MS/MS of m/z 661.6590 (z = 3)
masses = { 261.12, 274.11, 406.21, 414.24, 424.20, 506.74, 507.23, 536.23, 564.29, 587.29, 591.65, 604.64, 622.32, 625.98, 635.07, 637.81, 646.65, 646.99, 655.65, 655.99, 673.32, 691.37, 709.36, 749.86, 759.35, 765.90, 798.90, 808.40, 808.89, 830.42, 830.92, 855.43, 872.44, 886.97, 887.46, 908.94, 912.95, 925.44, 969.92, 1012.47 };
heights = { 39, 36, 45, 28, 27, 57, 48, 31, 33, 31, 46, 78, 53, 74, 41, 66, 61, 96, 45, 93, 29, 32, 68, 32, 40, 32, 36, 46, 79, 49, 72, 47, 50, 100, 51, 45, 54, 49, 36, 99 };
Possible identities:
- [+57.0215]-TDLEKDIVSDTSGDFRK - 0.75
Peak annotations:
mz,ion
506.74,y_9^2+
587.29,b_10^2+
622.32,y_5
637.81,b_11^2+
655.65,p-H2O^3+
655.99,p-NH3^3+
709.36,y_6
759.35,b_6
798.90,y_14^2+
855.43,y_15^2+
872.44,b_7
912.95,y_16^2+
925.44,y_8
1012.47,y_9

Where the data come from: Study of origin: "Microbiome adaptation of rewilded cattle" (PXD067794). Sample organism: Bos taurus. The sample: material: feces; setting: rewilded free-ranging herd, forest and coastal foraging; extract: microbial cell protein, in-gel tryptic digest. The digest was prepared with trypsin. For these measurements the instrument was timsTOF Pro.